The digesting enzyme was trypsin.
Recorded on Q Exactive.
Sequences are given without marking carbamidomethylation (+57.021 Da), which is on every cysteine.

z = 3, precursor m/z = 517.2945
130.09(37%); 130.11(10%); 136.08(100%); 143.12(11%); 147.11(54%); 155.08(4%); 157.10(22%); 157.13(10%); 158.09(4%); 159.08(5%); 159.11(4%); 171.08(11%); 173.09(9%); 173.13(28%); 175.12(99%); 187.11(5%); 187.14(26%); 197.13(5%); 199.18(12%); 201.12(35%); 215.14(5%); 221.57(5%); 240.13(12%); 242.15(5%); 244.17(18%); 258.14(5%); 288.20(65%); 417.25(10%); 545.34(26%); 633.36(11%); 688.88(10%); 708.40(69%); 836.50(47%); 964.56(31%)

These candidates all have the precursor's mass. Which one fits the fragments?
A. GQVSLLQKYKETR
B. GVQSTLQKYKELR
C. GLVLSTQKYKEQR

B. The counts of b and y ions that match are 2 for A, 9 for B and 1 for C.

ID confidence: 99%
Identified fragments:
mz,ion
175.12,y1 +R
288.20,y2 +L
417.25,y3 +E
545.34,y4 +K
708.40,y5 +Y
836.50,y6 +K
964.56,y7 +Q
633.36,y10²⁺ +STL
157.10,b2 +GV
158.09,y1-NH3
688.88,y11-NH3²⁺
187.14,TL-CO internal
197.13,TL-H2O internal
215.14,TL internal
240.13,KE-H2O internal
242.15,LQ internal
258.14,KE internal
136.08,imm Y